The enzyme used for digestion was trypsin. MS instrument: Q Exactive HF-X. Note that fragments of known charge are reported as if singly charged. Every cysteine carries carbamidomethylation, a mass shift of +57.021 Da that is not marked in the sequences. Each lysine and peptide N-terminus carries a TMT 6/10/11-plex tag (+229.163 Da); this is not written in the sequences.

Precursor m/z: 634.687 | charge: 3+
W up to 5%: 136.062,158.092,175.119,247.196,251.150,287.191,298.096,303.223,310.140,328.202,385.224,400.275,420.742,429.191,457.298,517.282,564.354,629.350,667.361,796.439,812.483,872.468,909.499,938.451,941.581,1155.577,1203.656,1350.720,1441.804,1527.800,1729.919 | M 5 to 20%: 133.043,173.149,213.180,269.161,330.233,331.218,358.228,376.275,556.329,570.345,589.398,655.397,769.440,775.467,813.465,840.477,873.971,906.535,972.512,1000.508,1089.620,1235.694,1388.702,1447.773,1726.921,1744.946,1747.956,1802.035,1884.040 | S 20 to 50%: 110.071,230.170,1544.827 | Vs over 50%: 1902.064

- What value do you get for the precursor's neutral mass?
  Neutral mass: 1901.039 Da; formula: (m/z − 1.00728) × 3.

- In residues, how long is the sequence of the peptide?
  12 amino acid residues.

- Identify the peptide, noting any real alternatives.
  #1 QPPDVTENPYRK, 0.99

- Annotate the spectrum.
  230.170 → tag ion
310.140 → int. PPD
330.233 → a1+
358.228 → b1+
376.275 → y1+
667.361 → b4+
775.467 → y4-NH3+
906.535 → y5+
1235.694 → y8+
1350.720 → y9+
1447.773 → y10+
1527.800 → y11-NH3+
1544.827 → y11+